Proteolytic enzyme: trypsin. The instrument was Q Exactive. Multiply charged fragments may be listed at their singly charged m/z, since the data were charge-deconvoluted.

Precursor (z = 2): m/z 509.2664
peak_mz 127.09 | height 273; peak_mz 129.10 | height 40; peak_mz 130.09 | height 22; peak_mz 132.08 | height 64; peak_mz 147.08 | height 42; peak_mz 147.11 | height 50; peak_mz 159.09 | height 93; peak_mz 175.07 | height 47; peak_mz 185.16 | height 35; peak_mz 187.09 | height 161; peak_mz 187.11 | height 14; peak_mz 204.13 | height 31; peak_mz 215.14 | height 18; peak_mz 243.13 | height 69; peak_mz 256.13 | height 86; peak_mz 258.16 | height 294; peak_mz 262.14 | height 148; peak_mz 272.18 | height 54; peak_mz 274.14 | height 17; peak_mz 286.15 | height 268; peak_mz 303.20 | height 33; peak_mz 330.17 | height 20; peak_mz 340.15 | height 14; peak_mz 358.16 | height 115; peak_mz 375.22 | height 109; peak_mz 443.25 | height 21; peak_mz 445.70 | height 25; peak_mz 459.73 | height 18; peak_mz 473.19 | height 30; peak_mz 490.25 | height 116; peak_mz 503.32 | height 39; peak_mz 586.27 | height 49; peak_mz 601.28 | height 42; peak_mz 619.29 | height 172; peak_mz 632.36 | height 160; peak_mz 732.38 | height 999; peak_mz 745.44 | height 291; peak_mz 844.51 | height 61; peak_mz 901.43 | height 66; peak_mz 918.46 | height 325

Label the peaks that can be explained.
147.11 (y1 +K), 262.14 (y2 +D), 375.22 (y3 +L), 490.25 (y4 +D), 619.29 (y5 +E), 732.38 (y6 +L), 918.46 (y7 +W), 459.73 (y7(2+)), 286.15 (b2 +VW), 129.10 (y1-18), 130.09 (y1-17), 601.28 (y5-18), 901.43 (y7-17), 258.16 (a2), 215.14 (internal LE-28), 243.13 (internal LE), 340.15 (internal LED-18), 358.16 (internal LED), 473.19 (internal EDLD), 159.09 (immonium W)

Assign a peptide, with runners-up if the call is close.
VWLEDLDK, probability 0.99

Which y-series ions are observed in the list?
y1, y2, y3, y4, y5, y6 and y7.

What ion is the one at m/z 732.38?
m/z 732.38 is labelled y6, which refers to the last 6 residues (LEDLDK), charge 1+.

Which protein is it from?
Protein PLASTID TRANSCRIPTIONALLY ACTIVE 10 (PTAC10, F4JF21), residues 194 to 201; it is shared, with other genes numbering 1.